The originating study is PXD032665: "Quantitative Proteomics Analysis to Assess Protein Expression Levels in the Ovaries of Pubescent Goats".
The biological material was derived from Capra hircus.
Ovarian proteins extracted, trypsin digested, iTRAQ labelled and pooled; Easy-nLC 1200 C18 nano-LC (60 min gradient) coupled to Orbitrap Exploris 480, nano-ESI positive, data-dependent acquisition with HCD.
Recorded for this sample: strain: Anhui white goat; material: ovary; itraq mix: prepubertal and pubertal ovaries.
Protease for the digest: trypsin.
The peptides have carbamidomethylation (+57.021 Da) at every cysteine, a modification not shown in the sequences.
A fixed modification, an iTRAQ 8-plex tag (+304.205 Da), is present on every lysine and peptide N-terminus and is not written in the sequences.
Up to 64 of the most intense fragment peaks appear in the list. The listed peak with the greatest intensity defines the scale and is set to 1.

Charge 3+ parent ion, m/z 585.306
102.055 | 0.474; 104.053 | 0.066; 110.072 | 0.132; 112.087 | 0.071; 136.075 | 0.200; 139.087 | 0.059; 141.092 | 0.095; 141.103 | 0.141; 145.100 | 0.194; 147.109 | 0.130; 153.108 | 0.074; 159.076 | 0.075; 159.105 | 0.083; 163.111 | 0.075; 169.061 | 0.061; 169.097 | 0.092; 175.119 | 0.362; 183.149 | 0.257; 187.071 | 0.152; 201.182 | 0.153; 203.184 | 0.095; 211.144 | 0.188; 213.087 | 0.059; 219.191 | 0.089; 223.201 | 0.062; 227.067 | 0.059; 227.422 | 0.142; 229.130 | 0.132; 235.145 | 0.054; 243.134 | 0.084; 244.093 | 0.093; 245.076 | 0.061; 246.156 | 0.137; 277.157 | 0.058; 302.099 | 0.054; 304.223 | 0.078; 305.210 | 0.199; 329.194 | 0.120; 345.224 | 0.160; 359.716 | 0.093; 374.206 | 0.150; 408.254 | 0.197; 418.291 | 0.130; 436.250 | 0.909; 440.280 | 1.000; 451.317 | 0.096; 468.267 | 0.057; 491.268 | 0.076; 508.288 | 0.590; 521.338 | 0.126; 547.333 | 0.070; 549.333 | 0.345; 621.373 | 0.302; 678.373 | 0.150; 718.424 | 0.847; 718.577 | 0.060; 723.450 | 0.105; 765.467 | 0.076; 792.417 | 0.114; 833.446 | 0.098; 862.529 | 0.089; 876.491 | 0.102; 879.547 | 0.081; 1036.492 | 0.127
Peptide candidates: {"MLEGGEDPLYVAR": "very strong"}
PTMs: only the fixed ones
Chemical formula: C70[13C]7H124N19[15N]O24S
Bond coverage: 11 of 12
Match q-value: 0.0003
Precursor neutral mass: 1752.896 Da
Interpreted peaks: 102.055: immonium E, 104.053: immonium M, 112.087: immonium R-NH3, 136.075: immonium Y, 159.076: internal EG-CO, 169.061: internal EG-H2O, 175.119: y1, 183.149: internal PL-CO, 187.071: internal EG, 211.144: internal PL, 213.087: internal DP, 227.067: internal ED-H2O, 229.130: y2-NH3, 243.134: internal LE, 244.093: internal EGG, 245.076: internal ED, 246.156: y2, 277.157: internal LY, 302.099: internal GED, 305.210: tag ion, 345.224: y3, 359.716: y6 2+, 374.206: internal PLY, 408.254: a1, 436.250: b1, 508.288: y4, 521.338: a2, 549.333: b2, 621.373: y5, 678.373: b3, 718.424: y6, 792.417: b5, 833.446: y7, 1036.492: b7